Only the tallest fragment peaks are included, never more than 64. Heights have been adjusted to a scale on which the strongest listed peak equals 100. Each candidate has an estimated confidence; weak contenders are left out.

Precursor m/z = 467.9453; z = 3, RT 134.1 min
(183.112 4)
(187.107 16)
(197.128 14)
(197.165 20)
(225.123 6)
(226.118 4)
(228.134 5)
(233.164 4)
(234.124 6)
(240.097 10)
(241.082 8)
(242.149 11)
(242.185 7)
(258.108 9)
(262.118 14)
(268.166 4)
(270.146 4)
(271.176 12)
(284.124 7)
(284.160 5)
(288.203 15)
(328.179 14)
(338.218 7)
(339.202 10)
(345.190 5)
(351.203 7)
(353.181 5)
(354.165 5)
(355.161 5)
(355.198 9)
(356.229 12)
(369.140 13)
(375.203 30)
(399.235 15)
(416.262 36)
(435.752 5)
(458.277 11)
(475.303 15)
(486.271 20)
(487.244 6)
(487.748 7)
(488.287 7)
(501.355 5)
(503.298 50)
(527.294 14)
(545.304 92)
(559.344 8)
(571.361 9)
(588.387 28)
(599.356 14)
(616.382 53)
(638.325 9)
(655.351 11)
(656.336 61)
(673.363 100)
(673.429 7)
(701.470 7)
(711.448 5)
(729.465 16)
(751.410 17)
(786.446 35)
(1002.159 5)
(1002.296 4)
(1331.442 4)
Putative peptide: KLNFLLQEQLR
P(correct): 0.99
Alternative assignments: none in contention
Mods: none | Molecular formula: C64H108N18O17 | Matched intensity: 75% | Bond coverage: 8 of 10 | Protein: YicC family protein (CT0246, Q8KFS6) | Observed mass: 1400.814 Da
Labelled peaks:
288.203  y2 +LR
416.262  y3 +Q
545.304  y4 +E
673.363  y5 +Q
786.446  y6 +L
242.185  b2 +KL
356.229  b3 +N
503.298  b4 +F
616.382  b5 +L
729.465  b6 +L
271.176  y2-NH3
399.235  y3-NH3
527.294  y4-H2O
655.351  y5-H2O
656.336  y5-NH3
328.179  y5-H2O 2+
338.218  b3-H2O
339.202  b3-NH3
486.271  b4-NH3
599.356  b5-NH3
711.448  b6-H2O
475.303  a4
588.387  a5
701.470  a6
228.134  int LN
234.124  int NF-CO
240.097  int QE-H2O
242.149  int LQ
258.108  int QE
262.118  int NF
375.203  int LNF
488.287  int LNFL

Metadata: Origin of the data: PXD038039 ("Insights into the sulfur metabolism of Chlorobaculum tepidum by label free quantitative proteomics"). The specimen is from Chlorobaculum tepidum TLS. Sample details: material: whole cell lysate; time: 40 hours post incubation. The proteins were cleaved with trypsin. Tandem mass spectra were obtained by HCD.